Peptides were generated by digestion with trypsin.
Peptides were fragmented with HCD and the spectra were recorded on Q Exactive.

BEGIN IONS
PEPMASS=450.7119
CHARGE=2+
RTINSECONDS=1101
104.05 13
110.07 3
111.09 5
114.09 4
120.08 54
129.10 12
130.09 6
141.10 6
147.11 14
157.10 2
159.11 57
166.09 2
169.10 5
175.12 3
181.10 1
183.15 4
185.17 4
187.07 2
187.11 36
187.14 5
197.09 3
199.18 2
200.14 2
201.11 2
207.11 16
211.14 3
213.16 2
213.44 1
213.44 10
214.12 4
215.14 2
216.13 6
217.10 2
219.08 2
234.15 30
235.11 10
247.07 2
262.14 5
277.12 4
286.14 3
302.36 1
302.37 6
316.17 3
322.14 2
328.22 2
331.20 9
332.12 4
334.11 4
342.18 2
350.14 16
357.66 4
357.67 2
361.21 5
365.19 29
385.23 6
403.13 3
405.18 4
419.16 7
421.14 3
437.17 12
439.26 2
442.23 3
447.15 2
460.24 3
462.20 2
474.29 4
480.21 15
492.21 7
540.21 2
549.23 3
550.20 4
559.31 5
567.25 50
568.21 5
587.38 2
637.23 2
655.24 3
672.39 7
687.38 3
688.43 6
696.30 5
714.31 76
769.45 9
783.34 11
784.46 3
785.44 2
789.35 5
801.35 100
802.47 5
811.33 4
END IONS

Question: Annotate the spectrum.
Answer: 147.11 (y1 +K), 234.15 (y2 +S), 365.19 (y3 +M), 480.21 (y4 +D), 567.25 (y5 +S), 714.31 (y6 +F), 357.66 (y6²⁺), 801.35 (y7 +S), 187.11 (b2 +VS), 129.10 (y1-H2O), 130.09 (y1-NH3), 216.13 (y2-H2O), 462.20 (y4-H2O), 549.23 (y5-H2O), 696.30 (y6-H2O), 783.34 (y7-H2O), 169.10 (b2-H2O), 316.17 (b3-H2O), 159.11 (a2), 207.11 (int(SF-CO)), 217.10 (int(SF-H2O)), 219.08 (int(MS)), 235.11 (int(SF)), 247.07 (int(DM)), 322.14 (int(SFS)), 332.12 (int(FSD-H2O)), 334.11 (int(SDM)), 350.14 (int(FSD)), 421.14 (int(SDMS)), 437.17 (int(SFSD)), 104.05 (imm. M), 120.08 (imm. F)

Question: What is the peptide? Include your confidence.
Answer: VSFSDMSK
Confidence in the match: 99%